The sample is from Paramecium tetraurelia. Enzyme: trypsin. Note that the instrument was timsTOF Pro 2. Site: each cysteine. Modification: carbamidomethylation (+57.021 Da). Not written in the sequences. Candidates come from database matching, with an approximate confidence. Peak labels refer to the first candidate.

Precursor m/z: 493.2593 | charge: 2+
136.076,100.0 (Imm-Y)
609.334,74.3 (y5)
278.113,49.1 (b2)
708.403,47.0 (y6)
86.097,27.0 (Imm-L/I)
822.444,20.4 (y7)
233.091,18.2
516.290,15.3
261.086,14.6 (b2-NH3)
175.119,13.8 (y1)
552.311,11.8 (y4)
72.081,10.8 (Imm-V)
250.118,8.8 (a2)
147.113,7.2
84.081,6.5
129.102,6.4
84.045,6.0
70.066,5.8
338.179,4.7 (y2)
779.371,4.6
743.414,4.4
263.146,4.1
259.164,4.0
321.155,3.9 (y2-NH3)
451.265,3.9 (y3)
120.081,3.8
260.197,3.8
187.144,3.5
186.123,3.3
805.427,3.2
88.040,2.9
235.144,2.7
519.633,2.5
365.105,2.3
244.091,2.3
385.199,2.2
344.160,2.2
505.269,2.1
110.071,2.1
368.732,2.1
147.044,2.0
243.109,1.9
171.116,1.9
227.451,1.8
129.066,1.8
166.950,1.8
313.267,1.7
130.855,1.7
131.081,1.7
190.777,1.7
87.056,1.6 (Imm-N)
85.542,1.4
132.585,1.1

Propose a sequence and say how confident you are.
YNVGTIYR
Conf.: very high, 99%

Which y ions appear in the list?
y1, y2, y3, y4, y5, y6 and y7.

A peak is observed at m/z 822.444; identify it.
Assignment for m/z 822.444: y7, i.e. the last 7 residues (NVGTIYR), charge 1+.

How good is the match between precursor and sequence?
Calculated m/z: 493.2587; error: +1.2 ppm.

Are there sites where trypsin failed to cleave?
None present.